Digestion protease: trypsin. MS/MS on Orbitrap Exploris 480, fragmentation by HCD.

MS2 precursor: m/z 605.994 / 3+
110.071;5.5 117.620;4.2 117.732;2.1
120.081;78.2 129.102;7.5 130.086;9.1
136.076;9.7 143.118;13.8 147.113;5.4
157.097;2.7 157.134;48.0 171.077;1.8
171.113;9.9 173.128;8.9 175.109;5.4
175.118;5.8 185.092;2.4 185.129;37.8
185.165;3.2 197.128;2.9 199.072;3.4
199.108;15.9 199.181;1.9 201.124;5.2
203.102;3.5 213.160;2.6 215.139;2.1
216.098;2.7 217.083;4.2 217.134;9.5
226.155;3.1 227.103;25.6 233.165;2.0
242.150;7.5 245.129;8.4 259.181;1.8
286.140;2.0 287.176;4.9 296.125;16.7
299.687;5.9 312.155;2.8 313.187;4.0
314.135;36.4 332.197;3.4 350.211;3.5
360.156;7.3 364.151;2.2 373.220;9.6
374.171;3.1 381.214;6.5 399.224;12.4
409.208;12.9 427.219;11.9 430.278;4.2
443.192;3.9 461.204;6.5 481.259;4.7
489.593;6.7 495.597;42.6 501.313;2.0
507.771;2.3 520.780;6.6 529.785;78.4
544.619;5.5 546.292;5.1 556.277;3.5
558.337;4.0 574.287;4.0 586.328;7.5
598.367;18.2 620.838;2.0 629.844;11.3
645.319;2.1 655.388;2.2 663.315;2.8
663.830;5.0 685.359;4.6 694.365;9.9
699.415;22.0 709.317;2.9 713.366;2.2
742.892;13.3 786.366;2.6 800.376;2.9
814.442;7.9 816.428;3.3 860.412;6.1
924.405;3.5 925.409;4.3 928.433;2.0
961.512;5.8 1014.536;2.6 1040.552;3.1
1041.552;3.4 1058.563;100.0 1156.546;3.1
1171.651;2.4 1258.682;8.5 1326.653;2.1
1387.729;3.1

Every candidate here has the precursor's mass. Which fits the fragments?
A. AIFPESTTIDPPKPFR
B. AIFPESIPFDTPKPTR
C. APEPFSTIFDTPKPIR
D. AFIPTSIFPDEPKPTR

The answer is B. Counting the matched b and y ions gives 12 for A, 23 for B, 1 for C and 9 for D.

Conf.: 99%
Ions assigned:
mz,ion
120.081,imm(F)
157.134,a2
173.128,SI-CO internal
175.118,y1
185.129,b2
199.072,ES-H2O internal
199.108,TP internal
201.124,SI internal
217.083,ES internal
217.134,FP-CO internal
226.155,PK internal
227.103,PE internal
245.129,FP internal
296.125,PES-H2O internal
299.687,y5(2+)
314.135,PES internal
332.197,b3
350.211,y6(2+)
360.156,PFD internal
364.151,FDT internal
373.220,y3
374.171,FPE internal
427.219,PESI internal
461.204,FPES internal
481.259,y8(2+)
495.597,y13(3+)
501.313,y4
520.780,y9-H2O(2+)
529.785,y9(2+)
544.619,y14(3+)
586.328,y10(2+)
598.367,y5
620.838,y11-H2O(2+)
629.844,y11(2+)
645.319,b6
685.359,y12-H2O(2+)
694.365,y12(2+)
699.415,y6
742.892,y13(2+)
814.442,y7
816.428,y14(2+)
961.512,y8
1040.552,y9-H2O
1041.552,y9-H2O M+1
1058.563,y9
1171.651,y10
1258.682,y11
1387.729,y12
Looks chimeric with: AVAAVFDTISQAM[Oxidation]ASGEK/3 at m/z 604.63, with y1 147.113, b2 171.113, b3 242.150, b4 313.187, y7 709.317, y9 924.405